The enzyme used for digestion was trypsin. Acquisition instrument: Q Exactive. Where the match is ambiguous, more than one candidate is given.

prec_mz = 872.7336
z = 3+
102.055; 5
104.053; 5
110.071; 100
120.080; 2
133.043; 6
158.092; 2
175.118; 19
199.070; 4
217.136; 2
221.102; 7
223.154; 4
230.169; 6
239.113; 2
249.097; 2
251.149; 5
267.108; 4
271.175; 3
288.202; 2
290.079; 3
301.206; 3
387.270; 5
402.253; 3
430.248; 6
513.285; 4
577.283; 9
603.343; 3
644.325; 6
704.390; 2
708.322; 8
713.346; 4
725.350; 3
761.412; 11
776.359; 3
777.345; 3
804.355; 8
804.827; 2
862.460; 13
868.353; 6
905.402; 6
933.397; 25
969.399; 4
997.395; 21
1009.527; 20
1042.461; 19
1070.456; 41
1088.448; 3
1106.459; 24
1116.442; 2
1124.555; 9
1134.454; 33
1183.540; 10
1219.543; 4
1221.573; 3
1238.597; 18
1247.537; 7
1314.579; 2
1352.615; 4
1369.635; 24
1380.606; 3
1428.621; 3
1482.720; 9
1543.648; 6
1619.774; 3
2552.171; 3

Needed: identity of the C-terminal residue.
The residue is arginine (R).

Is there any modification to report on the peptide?
Yes, this peptide has a TMT 6/10/11-plex tag on the N-terminus, oxidation on M3 and carbamidomethylation on C5.

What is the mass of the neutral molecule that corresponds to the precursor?
The m/z less the proton mass (1.00728), all multiplied by 3, is 2615.179 Da.

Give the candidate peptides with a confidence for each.
1. [TMT6plex]-AEM[Oxidation]MC[Carbamidomethyl]EHLMNDFTGTSEVLR	secure, 98%

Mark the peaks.
y1 175.118, y2 288.202, y3 387.270, y5 603.343, y6 704.390, y7 761.412, y8 862.460, y9 1009.527, y10 1124.555, y11 1238.597, y12 1369.635, y13 1482.720, y14 1619.774, b1 301.206, b2 430.248, b3 577.283, b4 708.322, b5 868.353, b6 997.395, b7 1134.454, b8 1247.537, y1-NH3 158.092, y2-NH3 271.175, y11-NH3 1221.573, y12-NH3 1352.615, b3-CH4SO 513.285, b4-CH4SO 644.325, b5-CH4SO 804.355, b6-CH4SO 933.397, b7-CH4SO 1070.456, b7-H2O 1116.442, b8-CH4SO 1183.540, b9-CH4SO 1314.579, b10-CH4SO 1428.621, b11-CH4SO 1543.648, b17-H2O²⁺ 1106.459, a2 402.253, a6 969.399, a8 1219.543, internal HL-CO 223.154, internal EH-CO 239.113, internal EH-H2O 249.097, internal HL 251.149, internal EH 267.108, internal C[Carbamidomethyl]E 290.079, E immonium 102.055, M immonium 104.053, H immonium 110.071, F immonium 120.080, C(cam) immonium 133.043, whole tag 230.169